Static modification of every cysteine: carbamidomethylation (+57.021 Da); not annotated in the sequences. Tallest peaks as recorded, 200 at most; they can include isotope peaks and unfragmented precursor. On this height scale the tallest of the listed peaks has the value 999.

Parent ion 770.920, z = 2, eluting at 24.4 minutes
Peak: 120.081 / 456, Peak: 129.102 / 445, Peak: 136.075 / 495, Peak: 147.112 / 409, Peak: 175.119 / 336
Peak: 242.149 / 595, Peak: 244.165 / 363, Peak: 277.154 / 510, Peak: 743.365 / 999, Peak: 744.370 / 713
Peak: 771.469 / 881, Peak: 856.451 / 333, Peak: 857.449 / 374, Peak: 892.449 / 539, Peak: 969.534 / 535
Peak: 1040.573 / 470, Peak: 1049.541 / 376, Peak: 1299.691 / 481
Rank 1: LQSATALLPEDVQR
Reliability: fairly confident, 90%
Modifications: none; Explained intensity: 48%; Bond coverage: 6 of 13; Precursor neutral mass: 1539.825 Da
Fragment ions:
- 175.12: y1
- 242.15: b2
- 743.37: y6
- 744.37: y6 isotope
- 856.45: y7
- 969.53: y8
- 1040.57: y9
- 1299.69: y12

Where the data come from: Cleaved with trypsin. The mass spectrometer was Orbitrap Astral.